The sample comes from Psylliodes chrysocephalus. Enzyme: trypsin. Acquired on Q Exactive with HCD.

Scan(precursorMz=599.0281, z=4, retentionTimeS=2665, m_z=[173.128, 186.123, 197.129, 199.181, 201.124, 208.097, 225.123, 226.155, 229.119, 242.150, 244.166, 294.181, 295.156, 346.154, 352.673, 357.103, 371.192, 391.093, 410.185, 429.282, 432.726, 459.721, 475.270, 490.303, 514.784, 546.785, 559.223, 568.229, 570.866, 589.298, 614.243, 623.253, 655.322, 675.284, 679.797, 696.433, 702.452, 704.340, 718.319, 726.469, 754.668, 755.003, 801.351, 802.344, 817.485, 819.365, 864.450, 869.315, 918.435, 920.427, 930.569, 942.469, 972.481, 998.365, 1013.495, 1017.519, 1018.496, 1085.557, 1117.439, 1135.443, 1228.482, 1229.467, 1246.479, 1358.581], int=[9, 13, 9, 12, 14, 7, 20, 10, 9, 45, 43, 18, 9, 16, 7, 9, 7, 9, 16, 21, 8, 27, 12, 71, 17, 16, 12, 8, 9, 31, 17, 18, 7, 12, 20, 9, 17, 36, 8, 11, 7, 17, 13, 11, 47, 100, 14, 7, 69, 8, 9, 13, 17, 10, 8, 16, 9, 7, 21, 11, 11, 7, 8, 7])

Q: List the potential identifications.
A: IQEDMTHWSFTVVDDC(+57.02)GKPK (99%)

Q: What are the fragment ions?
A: y7 (819.365); y8 (918.435); b2 (242.150); y2 (244.166); y6 (704.340); y8(2+) (459.721); y4 (429.282); b2-17 (225.123); b11-18(2+) (679.797); int. C(+57.02)GK (346.154); y7(2+) (410.185); int. TV (201.124); int. GK (186.123); y7-18 (801.351); y7-17 (802.344); y2-18 (226.155); int. DDC(+57.02) (391.093); y5(2+) (295.156); int. TV-28 (173.128); b11-18 (1358.581); y6(2+) (352.673); b3 (371.192)